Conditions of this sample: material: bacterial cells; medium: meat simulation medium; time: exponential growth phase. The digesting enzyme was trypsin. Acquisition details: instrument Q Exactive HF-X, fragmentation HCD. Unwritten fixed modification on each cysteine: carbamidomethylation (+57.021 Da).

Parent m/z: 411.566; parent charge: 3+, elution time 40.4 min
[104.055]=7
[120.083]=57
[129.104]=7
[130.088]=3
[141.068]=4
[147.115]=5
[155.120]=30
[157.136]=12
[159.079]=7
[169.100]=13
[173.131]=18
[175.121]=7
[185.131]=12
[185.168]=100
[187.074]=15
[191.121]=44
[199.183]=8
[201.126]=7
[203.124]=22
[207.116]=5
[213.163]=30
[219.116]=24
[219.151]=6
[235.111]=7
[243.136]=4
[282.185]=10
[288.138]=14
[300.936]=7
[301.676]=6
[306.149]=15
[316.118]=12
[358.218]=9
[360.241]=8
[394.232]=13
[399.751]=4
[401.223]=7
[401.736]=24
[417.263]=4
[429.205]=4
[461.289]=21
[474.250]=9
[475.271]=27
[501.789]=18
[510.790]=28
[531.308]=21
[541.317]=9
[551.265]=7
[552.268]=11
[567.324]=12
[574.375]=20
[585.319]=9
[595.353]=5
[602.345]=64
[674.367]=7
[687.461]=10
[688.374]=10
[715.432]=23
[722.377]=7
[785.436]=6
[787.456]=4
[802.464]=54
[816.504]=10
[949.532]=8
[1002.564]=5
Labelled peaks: 175.121: y1, 360.241: y3, 461.289: y4, 574.375: y5, 687.461: y6, 816.504: y7, 1002.564: y9, 501.789: y9^2+, 288.138: b3, 399.751: y7-H2O^2+, 203.124: a2, 104.055: imm(M)
Potential peptides:
1) VMGEELLTGKR - probable, 90%
Modified residues: none; Elemental formula: C52H93N15O17S; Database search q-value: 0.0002; From protein: Acyl-CoA thioesterase (MX635_00830, A0AAW8R5C4); Organism: Carnobacterium divergens; Residues whose order the peaks leave open: V1-M2, G9-K10
Probable co-eluting peptide: VLAFSIANNRK [z=3] - 147.115: y1, 213.163: b2, 417.263: y3, 531.308: y4, 602.345: y5, 715.432: y6, 802.464: y7, 949.532: y8